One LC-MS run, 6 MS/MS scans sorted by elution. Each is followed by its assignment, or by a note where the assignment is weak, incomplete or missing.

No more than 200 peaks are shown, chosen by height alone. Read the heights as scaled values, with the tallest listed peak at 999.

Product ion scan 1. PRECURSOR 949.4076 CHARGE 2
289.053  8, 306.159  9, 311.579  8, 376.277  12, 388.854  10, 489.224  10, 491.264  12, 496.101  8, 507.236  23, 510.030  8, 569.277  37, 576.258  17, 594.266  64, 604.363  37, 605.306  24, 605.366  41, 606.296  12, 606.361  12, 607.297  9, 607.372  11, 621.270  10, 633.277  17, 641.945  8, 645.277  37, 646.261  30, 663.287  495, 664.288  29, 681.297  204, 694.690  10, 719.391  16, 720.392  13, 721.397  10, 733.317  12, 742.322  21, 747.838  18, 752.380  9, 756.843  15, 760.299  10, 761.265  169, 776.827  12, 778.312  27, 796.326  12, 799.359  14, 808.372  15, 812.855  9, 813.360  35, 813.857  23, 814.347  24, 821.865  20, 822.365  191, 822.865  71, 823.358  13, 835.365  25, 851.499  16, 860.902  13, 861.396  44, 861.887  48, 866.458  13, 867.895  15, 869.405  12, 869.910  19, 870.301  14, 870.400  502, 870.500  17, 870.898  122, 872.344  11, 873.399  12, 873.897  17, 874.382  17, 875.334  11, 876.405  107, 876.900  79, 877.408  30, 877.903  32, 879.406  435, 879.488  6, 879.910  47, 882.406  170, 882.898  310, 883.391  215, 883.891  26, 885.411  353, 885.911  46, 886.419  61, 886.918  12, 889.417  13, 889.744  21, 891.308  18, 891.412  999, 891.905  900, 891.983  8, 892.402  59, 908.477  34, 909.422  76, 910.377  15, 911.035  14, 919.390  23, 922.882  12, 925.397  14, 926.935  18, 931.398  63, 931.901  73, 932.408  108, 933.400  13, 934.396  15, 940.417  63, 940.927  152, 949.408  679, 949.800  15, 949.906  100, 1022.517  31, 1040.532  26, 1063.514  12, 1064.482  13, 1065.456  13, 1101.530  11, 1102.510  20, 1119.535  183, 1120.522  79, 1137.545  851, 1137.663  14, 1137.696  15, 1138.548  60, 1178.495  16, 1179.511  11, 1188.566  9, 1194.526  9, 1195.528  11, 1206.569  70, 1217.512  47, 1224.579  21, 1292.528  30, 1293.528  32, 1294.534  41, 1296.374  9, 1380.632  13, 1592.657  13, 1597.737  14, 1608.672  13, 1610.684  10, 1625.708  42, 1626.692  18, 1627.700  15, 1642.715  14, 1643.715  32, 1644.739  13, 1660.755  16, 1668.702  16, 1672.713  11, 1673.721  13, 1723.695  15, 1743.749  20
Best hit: [TMT6plex]-SSSNFRNDSS[Phospho]SNMR
ID confidence: 0.70
Next best: [TMT6plex]-SSSNFRNDS[Phospho]SSNMR, 0.20; [TMT6plex]-SSSNFRNDSSS[Phospho]NMR, 0.10
The doubt is over which residue is modified.
Peak labels, taking the likeliest candidate: y2 306.159 | y4-H2O 489.224 | b3 491.264 | y4 507.236 | b8++ 569.277 | y5-H3PO4 576.258 | b4 605.306 | y6-H3PO4 663.287 | y6-H3PO4 13C 664.288 | y13-H3PO4++ 742.322 | b12-H3PO4++ 747.838 | b5 752.380 | y6 761.265 | y7-H3PO4 778.312 | b13-H3PO4++ 813.360 | b13-H3PO4++ 13C 813.857 | b6 908.477 | precursor++ 949.408 | precursor++ 13C 949.906 | b7 1022.517 | b8-H2O 1119.535 | b8-NH3 1120.522 | b8 1137.545 | b8 13C 1138.548 | y10-H3PO4 1195.528 | b9-H2O 1206.569 | b9 1224.579 | b11-H3PO4 1380.632 | b12 1592.657 | b13-H3PO4 1625.708 | b13 1723.695

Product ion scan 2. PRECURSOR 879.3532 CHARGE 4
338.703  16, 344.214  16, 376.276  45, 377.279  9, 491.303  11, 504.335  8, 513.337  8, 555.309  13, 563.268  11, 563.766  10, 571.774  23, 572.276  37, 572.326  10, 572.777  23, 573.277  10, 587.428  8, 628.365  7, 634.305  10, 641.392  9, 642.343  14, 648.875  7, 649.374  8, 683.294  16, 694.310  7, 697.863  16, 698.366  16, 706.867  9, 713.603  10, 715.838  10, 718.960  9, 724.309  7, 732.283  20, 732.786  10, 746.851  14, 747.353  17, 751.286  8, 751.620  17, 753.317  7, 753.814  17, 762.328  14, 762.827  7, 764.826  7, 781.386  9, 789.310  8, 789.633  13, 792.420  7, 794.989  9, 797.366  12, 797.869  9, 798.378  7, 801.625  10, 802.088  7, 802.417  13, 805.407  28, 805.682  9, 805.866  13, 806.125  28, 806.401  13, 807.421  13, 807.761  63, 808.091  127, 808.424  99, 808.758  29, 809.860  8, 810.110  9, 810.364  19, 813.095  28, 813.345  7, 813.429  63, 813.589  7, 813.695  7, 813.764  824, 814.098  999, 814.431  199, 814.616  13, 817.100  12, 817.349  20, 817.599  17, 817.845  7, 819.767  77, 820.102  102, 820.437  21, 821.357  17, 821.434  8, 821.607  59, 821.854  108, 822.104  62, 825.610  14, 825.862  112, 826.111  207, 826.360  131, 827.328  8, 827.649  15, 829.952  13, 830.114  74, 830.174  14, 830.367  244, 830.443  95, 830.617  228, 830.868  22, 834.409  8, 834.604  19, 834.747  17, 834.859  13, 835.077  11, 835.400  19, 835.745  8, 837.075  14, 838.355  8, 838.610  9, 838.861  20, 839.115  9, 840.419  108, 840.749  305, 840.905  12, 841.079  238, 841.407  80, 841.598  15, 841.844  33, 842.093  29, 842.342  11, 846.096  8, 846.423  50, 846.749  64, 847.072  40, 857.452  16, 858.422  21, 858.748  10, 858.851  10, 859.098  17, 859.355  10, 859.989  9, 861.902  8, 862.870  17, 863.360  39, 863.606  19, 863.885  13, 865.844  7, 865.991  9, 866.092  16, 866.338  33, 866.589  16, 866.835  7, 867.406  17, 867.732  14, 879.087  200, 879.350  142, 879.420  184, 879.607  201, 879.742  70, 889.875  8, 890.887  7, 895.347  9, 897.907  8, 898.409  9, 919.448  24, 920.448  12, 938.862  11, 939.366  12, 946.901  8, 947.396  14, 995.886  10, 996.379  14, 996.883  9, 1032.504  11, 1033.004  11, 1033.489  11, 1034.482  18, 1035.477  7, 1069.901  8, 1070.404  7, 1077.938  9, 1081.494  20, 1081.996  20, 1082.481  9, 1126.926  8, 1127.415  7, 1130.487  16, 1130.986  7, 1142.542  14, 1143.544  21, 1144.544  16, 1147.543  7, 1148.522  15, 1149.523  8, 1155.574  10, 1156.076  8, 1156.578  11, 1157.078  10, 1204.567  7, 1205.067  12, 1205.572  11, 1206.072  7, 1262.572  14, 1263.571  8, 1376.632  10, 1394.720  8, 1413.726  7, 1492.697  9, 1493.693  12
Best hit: [TMT6plex]-NPNSYNNN[Deamidated]NNM[Oxidation]NSYYS[Phospho]HNS[Phospho]SDYHK[TMT6plex] at M+1
ID confidence: 0.40
Next best: [TMT6plex]-NPNSYNN[Deamidated]NNNM[Oxidation]NSYYS[Phospho]HNS[Phospho]SDYHK[TMT6plex] at M+1, 0.25; [TMT6plex]-NPNSYNNNN[Deamidated]NM[Oxidation]NSYYS[Phospho]HNS[Phospho]SDYHK[TMT6plex] at M+1, 0.05; other, 0.30
Peak labels, taking the likeliest candidate: y3++ 338.703 | b1 344.214 | y1 376.276 | y1 13C 377.279 | y2 513.337 | b3 555.309 | b4 642.343 | y9-H3PO4++ 683.294 | y9++ 732.283 | y9++ 13C 732.786 | y15+++ 751.286 | y15+++ 13C 751.620 | y10-H3PO4++ 764.826 | b5 805.407 | y17+++ 827.649 | y12-H3PO4++ 889.875 | y11++ 895.347 | b6 919.448 | b6 13C 920.448 | y12++ 938.862 | y12++ 13C 939.366 | y13-H3PO4++ 946.901 | y13-H3PO4++ 13C 947.396 | y13++ 995.886 | y13++ 13C 996.379 | y13++ 13C2 996.883 | b7 1033.489 | b8 1148.522 | b8 13C 1149.523 | b9 1262.572 | b9 13C 1263.571

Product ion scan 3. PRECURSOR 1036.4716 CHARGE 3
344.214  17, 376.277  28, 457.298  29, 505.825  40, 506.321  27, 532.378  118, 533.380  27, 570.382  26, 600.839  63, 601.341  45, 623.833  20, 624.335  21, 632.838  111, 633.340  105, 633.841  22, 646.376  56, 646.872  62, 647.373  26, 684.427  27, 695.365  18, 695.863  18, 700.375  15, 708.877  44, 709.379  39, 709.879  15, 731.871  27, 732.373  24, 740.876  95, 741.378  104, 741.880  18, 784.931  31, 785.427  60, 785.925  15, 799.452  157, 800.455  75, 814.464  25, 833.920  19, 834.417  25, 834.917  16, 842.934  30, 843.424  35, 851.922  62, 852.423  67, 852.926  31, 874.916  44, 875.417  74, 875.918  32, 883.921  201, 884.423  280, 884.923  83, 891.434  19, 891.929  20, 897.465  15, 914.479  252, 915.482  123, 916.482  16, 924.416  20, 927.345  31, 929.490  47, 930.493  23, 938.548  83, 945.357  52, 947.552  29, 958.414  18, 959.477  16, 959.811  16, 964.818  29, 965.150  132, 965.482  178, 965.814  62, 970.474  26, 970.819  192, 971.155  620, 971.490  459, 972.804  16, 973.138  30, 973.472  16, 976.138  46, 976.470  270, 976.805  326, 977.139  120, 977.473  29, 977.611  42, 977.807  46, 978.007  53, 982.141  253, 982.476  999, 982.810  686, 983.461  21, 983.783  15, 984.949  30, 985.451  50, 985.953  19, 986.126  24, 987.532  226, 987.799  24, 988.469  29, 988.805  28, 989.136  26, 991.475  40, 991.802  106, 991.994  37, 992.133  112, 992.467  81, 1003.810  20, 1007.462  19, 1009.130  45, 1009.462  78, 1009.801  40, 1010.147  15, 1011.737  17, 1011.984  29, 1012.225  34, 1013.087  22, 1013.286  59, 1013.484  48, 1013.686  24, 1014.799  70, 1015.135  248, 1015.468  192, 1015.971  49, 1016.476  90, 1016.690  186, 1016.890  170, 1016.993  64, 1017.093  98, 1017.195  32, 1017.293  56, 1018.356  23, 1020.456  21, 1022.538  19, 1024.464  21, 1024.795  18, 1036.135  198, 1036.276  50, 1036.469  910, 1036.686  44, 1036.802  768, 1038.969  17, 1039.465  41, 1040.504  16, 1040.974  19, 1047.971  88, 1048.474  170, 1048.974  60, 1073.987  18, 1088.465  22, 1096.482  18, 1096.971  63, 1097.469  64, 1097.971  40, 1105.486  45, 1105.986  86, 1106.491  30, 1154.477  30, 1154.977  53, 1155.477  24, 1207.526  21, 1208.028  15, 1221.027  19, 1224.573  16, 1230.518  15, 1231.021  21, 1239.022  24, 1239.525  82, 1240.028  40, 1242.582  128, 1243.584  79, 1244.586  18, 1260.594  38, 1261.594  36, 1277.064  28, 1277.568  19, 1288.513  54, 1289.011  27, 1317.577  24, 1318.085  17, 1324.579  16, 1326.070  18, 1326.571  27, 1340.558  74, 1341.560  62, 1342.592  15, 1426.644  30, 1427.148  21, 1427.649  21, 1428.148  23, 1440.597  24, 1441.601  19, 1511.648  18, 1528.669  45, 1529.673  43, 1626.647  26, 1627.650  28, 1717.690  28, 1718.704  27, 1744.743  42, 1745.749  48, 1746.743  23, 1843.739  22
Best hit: [TMT6plex]-NILNDDGS[Phospho]SDGNDTDVHSM[Oxidation]FDRK[TMT6plex] at M+1
ID confidence: 0.85
Next best: [TMT6plex]-NILNDDGSS[Phospho]DGNDTDVHSM[Oxidation]FDRK[TMT6plex] at M+1, 0.05
The doubt is over which residue is modified.
Intensity explained: 44%
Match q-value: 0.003
Order taken from the database: G7-S8, S9-D10, G11-D13, T14-D15, V16-D21
Peak labels, taking the likeliest candidate: b1 344.214 | y1 376.277 | b2 457.298 | y2 532.378 | y2 13C 533.380 | b3 570.382 | y8-CH4SO++ 600.839 | y8-CH4SO++ 13C 601.341 | y8-H2O++ 623.833 | y8-H2O++ 13C 624.335 | y8++ 632.838 | y8++ 13C 633.340 | y8++ 13C2 633.841 | b4 684.427 | y10-CH4SO++ 708.877 | y10-CH4SO++ 13C 709.379 | y10-CH4SO++ 13C2 709.879 | y10-H2O++ 731.871 | y10-H2O++ 13C 732.373 | y10++ 740.876 | y10++ 13C 741.378 | y10++ 13C2 741.880 | b5 799.452 | b5 13C 800.455 | y13-CH4SO++ 851.922 | y13-CH4SO++ 13C 852.423 | y13-CH4SO++ 13C2 852.926 | y13-H2O++ 874.916 | y13-NH3++ 875.417 | y13-NH3++ 13C 875.918 | y13++ 883.921 | y13++ 13C 884.423 | y13++ 13C2 884.923 | b6 914.479 | b6 13C 915.482 | b6 13C2 916.482 | y15++ 984.949 | y15++ 13C 985.451 | y15++ 13C2 985.953 | precursor-CH4SO+++ 1014.799 | precursor-CH4SO+++ 13C 1015.135 | precursor-CH4SO+++ 13C2 1015.468 | precursor+++ 1036.135 | precursor+++ 13C 1036.469 | precursor+++ 13C2 1036.802 | y17-H3PO4++ 1047.971 | y17-H3PO4++ 13C 1048.474 | y17-H3PO4++ 13C2 1048.974 | y17++ 1096.971 | y17++ 13C 1097.469 | y17++ 13C2 1097.971 | y18-H3PO4++ 1105.486 | y18-H3PO4++ 13C 1105.986 | y18-H3PO4++ 13C2 1106.491 | y18++ 1154.477 | y18++ 13C 1154.977 | y18++ 13C2 1155.477 | b9-H2O 1207.526 | b21-H3PO4++ 1239.022 | b21-H3PO4++ 13C 1239.525 | b21-H3PO4++ 13C2 1240.028 | b10-H3PO4 1242.582 | b10-H3PO4 13C 1243.584 | b10-H3PO4 13C2 1244.586 | b10 1340.558 | b10 13C 1341.560 | b13-H3PO4 1528.669 | b13-H3PO4 13C 1529.673 | b13 1626.647 | b13 13C 1627.650 | b15-H3PO4 1744.743 | b15-H3PO4 13C 1745.749 | b15-H3PO4 13C2 1746.743

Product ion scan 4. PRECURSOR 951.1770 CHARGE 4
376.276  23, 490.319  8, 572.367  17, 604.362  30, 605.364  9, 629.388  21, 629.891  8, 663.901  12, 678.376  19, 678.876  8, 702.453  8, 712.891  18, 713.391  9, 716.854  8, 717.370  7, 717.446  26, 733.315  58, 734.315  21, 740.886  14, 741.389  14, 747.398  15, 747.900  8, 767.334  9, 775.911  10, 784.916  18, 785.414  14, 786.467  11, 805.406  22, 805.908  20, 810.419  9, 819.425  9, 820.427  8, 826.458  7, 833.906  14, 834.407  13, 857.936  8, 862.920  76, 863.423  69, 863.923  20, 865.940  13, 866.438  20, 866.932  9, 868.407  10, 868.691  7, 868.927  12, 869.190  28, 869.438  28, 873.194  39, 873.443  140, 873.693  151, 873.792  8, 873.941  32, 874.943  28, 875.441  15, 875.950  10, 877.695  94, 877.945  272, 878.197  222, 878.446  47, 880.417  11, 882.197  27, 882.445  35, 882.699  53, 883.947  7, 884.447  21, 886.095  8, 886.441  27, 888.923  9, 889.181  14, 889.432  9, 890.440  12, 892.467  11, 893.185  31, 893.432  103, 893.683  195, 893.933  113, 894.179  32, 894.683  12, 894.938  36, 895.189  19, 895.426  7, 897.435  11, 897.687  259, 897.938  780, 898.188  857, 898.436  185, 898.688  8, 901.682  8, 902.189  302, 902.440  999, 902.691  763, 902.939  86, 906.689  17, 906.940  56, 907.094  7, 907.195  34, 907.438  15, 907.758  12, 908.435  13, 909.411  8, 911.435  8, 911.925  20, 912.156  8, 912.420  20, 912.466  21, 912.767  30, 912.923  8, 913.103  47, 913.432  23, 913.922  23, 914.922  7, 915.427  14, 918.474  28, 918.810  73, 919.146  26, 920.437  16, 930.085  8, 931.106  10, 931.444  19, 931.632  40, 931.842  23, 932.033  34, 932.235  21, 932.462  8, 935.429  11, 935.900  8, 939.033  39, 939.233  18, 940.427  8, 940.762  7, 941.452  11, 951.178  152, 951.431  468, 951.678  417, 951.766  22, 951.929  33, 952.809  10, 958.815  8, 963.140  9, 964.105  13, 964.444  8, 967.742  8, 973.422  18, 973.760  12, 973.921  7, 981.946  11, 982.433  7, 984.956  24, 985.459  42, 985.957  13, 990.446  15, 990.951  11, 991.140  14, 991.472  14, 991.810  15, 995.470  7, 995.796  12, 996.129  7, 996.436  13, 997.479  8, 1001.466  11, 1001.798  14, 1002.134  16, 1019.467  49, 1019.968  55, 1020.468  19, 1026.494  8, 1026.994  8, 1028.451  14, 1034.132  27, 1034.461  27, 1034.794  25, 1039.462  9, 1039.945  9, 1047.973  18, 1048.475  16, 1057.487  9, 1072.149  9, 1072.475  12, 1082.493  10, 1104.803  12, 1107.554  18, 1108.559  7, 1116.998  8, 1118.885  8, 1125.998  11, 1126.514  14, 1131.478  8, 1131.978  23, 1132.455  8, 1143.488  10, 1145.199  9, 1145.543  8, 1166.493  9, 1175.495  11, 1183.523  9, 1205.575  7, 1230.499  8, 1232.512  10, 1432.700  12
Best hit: [TMT6plex]-NNC[Carbamidomethyl]DYNIK[TMT6plex]EDDES[Phospho]GSS[Phospho]NK[TMT6plex]S[Phospho]INNK[TMT6plex]
ID confidence: 0.75
Next best: [TMT6plex]-NNC[Carbamidomethyl]DYNIK[TMT6plex]EDDES[Phospho]GS[Phospho]SNK[TMT6plex]S[Phospho]INNK[TMT6plex], 0.10; other, 0.15
The doubt is over which residue is modified.
Peak labels, taking the likeliest candidate: y1 376.276 | y2 490.319 | y6-H3PO4++ 572.367 | y3 604.362 | y3 13C 605.364 | y7-H3PO4++ 629.388 | y7-H3PO4++ 13C 629.891 | y7++ 678.376 | y7++ 13C 678.876 | y8-H3PO4++ 712.891 | y8-H3PO4++ 13C 713.391 | y4 717.446 | b4 733.315 | b4 13C 734.315 | b8++ 740.886 | b8++ 13C 741.389 | y10-H3PO4++ 784.916 | y10-H3PO4++ 13C 785.414 | y5-H3PO4 786.467 | b9++ 805.406 | b9++ 13C 805.908 | y10++ 833.906 | y10++ 13C 834.407 | b10++ 862.920 | b10++ 13C 863.423 | b10++ 13C2 863.923 | y5-H2O 866.438 | y11-H3PO4++ 868.407 | y5 884.447 | b11-H2O++ 911.435 | b11-NH3++ 911.925 | b11-NH3++ 13C 912.420 | b11-NH3++ 13C2 912.923 | b11++ 920.437 | precursor++++ 951.178 | precursor++++ 13C 951.431 | precursor++++ 13C2 951.678 | precursor++++ 13C3 951.929 | b18+++ 973.422 | b18+++ 13C 973.760 | b12++ 984.956 | b12++ 13C 985.459 | b12++ 13C2 985.957 | y13-H3PO4++ 990.446 | y13-H3PO4++ 13C 990.951 | b13-H3PO4++ 1019.467 | b13-H3PO4++ 13C 1019.968 | b13-H3PO4++ 13C2 1020.468 | b14-H3PO4++ 1047.973 | b14-H3PO4++ 13C 1048.475 | b21+++ 1104.803 | b15-H2O++ 1131.478 | b15-NH3++ 1131.978

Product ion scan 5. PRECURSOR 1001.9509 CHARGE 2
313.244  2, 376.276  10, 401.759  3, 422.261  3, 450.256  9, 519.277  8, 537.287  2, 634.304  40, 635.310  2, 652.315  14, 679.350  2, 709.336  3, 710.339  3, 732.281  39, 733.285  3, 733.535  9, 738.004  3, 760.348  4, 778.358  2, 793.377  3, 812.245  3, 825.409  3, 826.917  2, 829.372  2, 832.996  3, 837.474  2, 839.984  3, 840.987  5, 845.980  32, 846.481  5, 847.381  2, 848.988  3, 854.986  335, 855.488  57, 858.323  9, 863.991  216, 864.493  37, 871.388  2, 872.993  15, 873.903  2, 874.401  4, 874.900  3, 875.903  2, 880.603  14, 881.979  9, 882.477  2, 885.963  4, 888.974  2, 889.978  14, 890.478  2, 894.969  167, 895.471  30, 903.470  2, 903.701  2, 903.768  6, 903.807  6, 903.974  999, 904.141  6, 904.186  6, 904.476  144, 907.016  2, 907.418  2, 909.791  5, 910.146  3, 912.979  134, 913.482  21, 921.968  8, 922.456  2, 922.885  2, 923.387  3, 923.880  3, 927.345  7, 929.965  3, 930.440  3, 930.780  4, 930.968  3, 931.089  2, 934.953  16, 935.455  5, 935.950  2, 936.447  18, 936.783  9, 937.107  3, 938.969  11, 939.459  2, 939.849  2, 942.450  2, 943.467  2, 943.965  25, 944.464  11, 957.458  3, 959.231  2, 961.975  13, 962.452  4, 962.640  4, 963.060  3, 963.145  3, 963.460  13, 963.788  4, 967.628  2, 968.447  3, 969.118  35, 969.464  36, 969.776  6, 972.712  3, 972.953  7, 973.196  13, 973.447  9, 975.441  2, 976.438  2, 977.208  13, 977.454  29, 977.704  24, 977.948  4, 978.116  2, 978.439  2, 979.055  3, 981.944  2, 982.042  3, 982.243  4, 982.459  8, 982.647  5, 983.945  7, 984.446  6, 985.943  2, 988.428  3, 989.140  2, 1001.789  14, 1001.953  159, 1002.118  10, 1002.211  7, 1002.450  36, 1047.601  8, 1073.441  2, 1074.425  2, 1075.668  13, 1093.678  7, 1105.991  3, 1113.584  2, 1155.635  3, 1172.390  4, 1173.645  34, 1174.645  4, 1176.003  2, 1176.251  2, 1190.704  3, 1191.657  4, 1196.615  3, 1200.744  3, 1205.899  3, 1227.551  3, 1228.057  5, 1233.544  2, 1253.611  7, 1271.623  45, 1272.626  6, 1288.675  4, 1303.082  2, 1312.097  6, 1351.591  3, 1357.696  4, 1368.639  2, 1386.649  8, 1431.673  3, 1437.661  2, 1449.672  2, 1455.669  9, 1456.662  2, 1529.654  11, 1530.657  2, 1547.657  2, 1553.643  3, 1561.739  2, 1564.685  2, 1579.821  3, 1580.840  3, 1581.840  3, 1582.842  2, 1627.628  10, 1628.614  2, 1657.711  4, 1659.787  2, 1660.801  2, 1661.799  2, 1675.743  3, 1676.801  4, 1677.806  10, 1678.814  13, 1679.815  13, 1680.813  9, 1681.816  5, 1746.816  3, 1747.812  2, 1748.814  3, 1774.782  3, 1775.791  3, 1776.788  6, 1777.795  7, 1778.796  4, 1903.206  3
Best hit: [TMT6plex]-GYS[Phospho]DGS[Phospho]S[Phospho]FK[TMT6plex]K[TMT6plex]
ID confidence: 0.75
Next best: other, 0.25
Peak labels: y1 376.276 | a2 422.261 | b2 450.256 | b3-H3PO4 519.277 | b4-H3PO4 634.304 | b4-H3PO4 13C 635.310 | b4 732.281 | b4 13C 733.285 | y2 733.535 | b6-H3PO4 858.323 | y3 880.603 | precursor++ 1001.953 | precursor++ 13C 1002.450 | y4 1047.601 | b8-H3PO4 1172.390 | y6-H3PO4 1173.645 | y6-H3PO4 13C 1174.645 | y6-H2O 1253.611 | y6 1271.623 | y6 13C 1272.626 | y7-H3PO4 1288.675 | y7-H2O 1368.639 | y7 1386.649 | y8-H3PO4 1455.669 | y8-H3PO4 13C 1456.662 | b9-H3PO4 1529.654 | b9-H3PO4 13C 1530.657 | y8 1553.643 | b9 1627.628

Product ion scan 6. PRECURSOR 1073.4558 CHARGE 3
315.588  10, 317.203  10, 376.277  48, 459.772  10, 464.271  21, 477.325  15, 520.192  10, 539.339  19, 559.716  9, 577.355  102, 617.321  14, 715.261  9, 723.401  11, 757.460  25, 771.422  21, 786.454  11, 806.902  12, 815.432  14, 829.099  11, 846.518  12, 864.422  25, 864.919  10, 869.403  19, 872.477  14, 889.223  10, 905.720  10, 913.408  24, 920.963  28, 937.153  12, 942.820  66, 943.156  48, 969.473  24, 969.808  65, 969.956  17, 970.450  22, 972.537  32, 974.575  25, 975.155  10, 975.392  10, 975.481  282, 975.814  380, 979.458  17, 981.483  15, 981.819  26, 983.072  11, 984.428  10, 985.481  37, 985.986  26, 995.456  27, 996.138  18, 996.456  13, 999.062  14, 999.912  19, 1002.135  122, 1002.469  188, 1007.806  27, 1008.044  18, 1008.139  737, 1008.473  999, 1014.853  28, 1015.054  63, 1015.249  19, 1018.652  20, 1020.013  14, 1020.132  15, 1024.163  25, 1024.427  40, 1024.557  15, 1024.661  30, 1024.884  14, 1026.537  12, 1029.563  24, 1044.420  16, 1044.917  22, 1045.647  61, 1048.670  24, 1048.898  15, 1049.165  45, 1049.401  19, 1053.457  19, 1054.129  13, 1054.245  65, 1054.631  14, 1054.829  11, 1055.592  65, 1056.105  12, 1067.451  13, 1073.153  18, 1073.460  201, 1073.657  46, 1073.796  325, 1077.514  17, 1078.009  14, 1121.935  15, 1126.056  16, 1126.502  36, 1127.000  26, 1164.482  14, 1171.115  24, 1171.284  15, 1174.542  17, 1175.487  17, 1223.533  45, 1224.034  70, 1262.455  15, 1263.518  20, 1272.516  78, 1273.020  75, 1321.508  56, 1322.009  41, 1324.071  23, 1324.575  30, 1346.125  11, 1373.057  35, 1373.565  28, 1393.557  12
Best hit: [TMT6plex]-SFIPS[Phospho]EK[TMT6plex]SES[Phospho]DIES[Phospho]DYS[Phospho]YK[TMT6plex]
ID confidence: 0.35
Next best: [TMT6plex]-SFIPSEK[TMT6plex]S[Phospho]ES[Phospho]DIES[Phospho]DYS[Phospho]YK[TMT6plex], 0.35; [TMT6plex]-SFIPS[Phospho]EK[TMT6plex]S[Phospho]ESDIES[Phospho]DYS[Phospho]YK[TMT6plex], 0.20
The doubt is over which residue is modified.
Peak labels, taking the likeliest candidate: b1 317.203 | y1 376.277 | b2 464.271 | y2 539.339 | b3 577.355 | b9-H3PO4++ 723.401 | y4-H3PO4 771.422 | b10-H3PO4++ 806.902 | b11-H3PO4++ 864.422 | b11-H3PO4++ 13C 864.919 | y4 869.403 | b6-H3PO4 872.477 | b11++ 913.408 | b12-H3PO4++ 920.963 | b12++ 969.956 | b12++ 13C 970.450 | y5 984.428 | b13-H3PO4++ 985.481 | b13-H3PO4++ 13C 985.986 | y6-H3PO4 1053.457 | precursor-H2O+++ 1067.451 | precursor+++ 1073.460 | precursor+++ 13C 1073.796 | b15-H3PO4++ 1126.502 | b15-H3PO4++ 13C 1127.000 | b15++ 1175.487 | y7-H2O 1262.455 | y16-H3PO4++ 1272.516 | y16-H3PO4++ 13C 1273.020 | y16++ 1321.508 | y16++ 13C 1322.009 | b18-H3PO4++ 1373.057 | b18-H3PO4++ 13C 1373.565 | y8 1393.557

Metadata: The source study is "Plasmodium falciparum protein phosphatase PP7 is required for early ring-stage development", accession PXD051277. Organism: Plasmodium falciparum 3D7. The study examines the role of the calcium-dependent phosphatase PP7 in asexual blood-stage Plasmodium falciparum using a rapamycin-inducible DiCre gene disruption line. Schizonts from vehicle (DMSO) and rapamycin-treated PP7-HA:loxP parasites (five replicates each) were pooled into one TMT10plex set for phosphoproteomics, so each run mixes both conditions. Saponin-lysed schizont pellets, urea lysis, LysC/trypsin digestion, TMT10plex labelling and pooling, SMOAC (TiO2 then Fe-NTA) phosphopeptide enrichment, basic reversed-phase fractionation; Orbitrap Eclipse with HCD MS2 or SPS-MS3 acquisition. Conditions of this sample: strain: 3D7 DiCre PP7-HA:loxP; material: schizonts (saponin-lysed parasite pellet); medium: RPMI 1640 with Albumax II in human erythrocytes; extract: SMOAC phosphopeptide enrichment, basic reversed-phase fractionation; tmt channels: vehicle (DMSO) vs rapamycin-induced PP7 disruption, 5 each; fraction: fraction 4. The sample was digested using trypsin. Setup: Orbitrap Eclipse, CID.